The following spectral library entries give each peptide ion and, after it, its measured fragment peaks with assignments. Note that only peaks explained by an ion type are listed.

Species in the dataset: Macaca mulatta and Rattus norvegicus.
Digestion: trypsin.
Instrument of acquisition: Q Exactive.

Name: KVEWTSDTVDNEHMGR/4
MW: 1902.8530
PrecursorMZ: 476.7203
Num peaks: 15
159.091 20 imm(W)
175.118 30 y1
232.140 32 y2
363.178 54 y3
372.165 26 y6²⁺
417.179 17 internal-EWT
429.678 53 y7²⁺
479.212 30 y8²⁺
500.238 55 y4
543.290 17 b4
626.324 33 b5-H2O
629.281 20 y5
743.321 49 y6
858.350 100 y7
957.418 25 y8
Estimated probability: 0.99

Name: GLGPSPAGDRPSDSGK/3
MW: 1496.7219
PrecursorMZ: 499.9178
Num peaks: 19
129.102 100 y1-H2O
130.086 27 y1-NH3
143.118 72 a2
147.113 38 y1
171.113 24 b2
204.134 7 y2
226.118 7 internal-PAG
242.113 14 internal-GPS
291.166 27 y3
495.236 12 y10²⁺
543.761 71 y11²⁺
587.276 26 y12²⁺
635.802 7 y13²⁺
664.314 24 y14²⁺
746.373 7 y7
918.423 11 y9
989.465 12 y10
1086.511 20 y11
1173.547 8 y12
Estimated probability: 0.90

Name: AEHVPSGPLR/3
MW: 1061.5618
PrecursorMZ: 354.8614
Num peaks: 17
84.045 15 imm(E-H2O)
86.097 100 imm(L/I)
102.055 17 imm(E)
110.071 30 imm(H)
158.092 3 y1-NH3
173.092 3 a2
175.119 36 y1
193.131 17 y3²⁺
288.201 20 y2
338.145 37 b3
385.255 21 y3
409.217 7 a4
437.212 15 b4
442.275 26 y4
529.309 18 y5
608.348 6 y6-H2O
626.359 11 y6
Estimated probability: 0.99